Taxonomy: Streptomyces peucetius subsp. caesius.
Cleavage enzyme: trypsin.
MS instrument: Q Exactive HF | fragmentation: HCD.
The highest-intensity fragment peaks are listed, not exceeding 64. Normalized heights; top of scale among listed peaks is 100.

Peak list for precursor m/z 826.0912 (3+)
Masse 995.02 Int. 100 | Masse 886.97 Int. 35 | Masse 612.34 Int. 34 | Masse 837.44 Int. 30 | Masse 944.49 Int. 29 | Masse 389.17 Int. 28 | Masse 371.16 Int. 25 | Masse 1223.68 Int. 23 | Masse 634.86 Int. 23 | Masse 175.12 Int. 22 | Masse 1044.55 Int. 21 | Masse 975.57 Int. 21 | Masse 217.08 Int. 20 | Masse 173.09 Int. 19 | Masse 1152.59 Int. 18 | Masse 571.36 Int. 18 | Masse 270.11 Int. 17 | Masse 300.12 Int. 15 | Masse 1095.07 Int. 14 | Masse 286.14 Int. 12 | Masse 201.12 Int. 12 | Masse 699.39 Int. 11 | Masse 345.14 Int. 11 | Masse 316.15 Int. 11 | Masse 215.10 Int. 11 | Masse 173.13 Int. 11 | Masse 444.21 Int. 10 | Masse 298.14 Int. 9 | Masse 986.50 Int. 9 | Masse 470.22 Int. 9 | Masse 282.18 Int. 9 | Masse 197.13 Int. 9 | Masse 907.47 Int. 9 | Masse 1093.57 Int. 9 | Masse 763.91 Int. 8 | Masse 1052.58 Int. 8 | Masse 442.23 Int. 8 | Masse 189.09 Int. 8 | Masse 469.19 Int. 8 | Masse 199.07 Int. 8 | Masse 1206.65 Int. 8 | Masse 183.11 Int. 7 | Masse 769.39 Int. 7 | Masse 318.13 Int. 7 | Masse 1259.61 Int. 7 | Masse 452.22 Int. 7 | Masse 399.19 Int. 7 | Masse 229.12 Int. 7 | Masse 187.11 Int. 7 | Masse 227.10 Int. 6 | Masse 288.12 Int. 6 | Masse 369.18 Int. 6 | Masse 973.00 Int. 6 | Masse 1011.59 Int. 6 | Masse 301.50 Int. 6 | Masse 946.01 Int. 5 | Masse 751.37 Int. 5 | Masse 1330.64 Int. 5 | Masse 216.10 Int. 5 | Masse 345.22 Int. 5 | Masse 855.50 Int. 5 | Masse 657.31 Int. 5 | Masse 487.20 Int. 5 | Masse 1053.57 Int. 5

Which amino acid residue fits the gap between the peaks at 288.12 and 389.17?
The separation is 101.05, consistent with threonine (T) at residue mass 101.05.

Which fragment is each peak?
173.09: b2
173.13: TV-CO internal
175.12: y1
183.11: TV-H2O internal
187.11: DV-CO internal
189.09: TD-CO internal
197.13: PV internal
199.07: TD-H2O internal
201.12: TV internal
215.10: DV internal
217.08: TD internal
270.11: b3-H2O
288.12: b3
298.14: DTV-H2O internal
300.12: TDT-H2O internal
316.15: DTV internal
318.13: TDT internal
371.16: b4-H2O
389.17: b4
470.22: b5-H2O
634.86: y11 2+
699.39: y12 2+
763.91: y13 2+
837.44: y14 2+
886.97: y15 2+
944.49: y16 2+
975.57: y9
986.50: y17-NH3 2+
995.02: y17 2+
1044.55: y18 2+
1095.07: y19 2+
1152.59: y20 2+

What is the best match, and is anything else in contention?
ATDTVTDVFEEHRPVLTGVAYR, 0.99

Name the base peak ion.
mz=995.02; ion=y17 2+; description=the last 17 residues (TDVFEEHRPVLTGVAYR), charge 2+

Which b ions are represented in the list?
b2, b3 and b4.

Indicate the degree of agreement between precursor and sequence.
Theoretical m/z = 826.0871, thus error = +5.0 ppm.